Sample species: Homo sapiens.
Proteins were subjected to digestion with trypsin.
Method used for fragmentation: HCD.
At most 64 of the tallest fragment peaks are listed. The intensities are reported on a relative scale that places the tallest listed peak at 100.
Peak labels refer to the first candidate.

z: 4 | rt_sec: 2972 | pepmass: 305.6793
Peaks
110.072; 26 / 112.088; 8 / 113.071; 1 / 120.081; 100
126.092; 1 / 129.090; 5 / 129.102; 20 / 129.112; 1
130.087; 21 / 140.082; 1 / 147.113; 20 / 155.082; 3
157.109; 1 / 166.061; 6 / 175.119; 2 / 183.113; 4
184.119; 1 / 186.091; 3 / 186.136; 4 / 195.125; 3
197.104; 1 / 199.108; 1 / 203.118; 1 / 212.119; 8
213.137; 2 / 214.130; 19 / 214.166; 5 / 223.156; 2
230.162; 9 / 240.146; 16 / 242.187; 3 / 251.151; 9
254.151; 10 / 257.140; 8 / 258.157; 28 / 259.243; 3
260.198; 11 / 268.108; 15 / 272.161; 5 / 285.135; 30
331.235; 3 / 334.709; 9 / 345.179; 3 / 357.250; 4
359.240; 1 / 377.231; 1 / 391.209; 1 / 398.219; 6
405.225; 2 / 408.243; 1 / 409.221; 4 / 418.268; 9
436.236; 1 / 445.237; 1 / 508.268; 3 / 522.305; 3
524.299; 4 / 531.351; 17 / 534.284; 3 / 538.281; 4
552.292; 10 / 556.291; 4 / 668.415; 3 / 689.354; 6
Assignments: 147.113 -> y1+ +K; 260.198 -> y2+ +L; 331.235 -> y3+ +A; 418.268 -> y4+ +S; 531.351 -> y5+ +L; 668.415 -> y6+ +H; 334.709 -> y6++; 408.243 -> y7++ +F; 258.157 -> b2+ +RT; 405.225 -> b3+ +F; 203.118 -> b3++; 552.292 -> b4+ +F; 689.354 -> b5+ +H; 345.179 -> b5++; 445.237 -> b7++ +LS; 129.102 -> y1-H2O+; 130.087 -> y1-NH3+; 242.187 -> y2-H2O+; 240.146 -> b2-H2O+; 534.284 -> b4-H2O+; 436.236 -> b7-H2O++; 129.112 -> a1+; 230.162 -> a2+; 377.231 -> a3+; 524.299 -> a4+; 223.156 -> internal-HL-CO; 251.151 -> internal-HL; 254.151 -> internal-LSA-H2O; 257.140 -> internal-FH-CO; 272.161 -> internal-LSA; 285.135 -> internal-FH; 398.219 -> internal-FHL; 409.221 -> internal-HLSA; 110.072 -> immonium H; 112.088 -> immonium R-NH3; 120.081 -> immonium F
Rank 1: RTFFHLSALK, near certain
Chemical formula: C58H90N16O13; Precursor mass error: +0.6 ppm; Precursor neutral mass: 1218.688 Da; Stretches of unproven order: R1-T2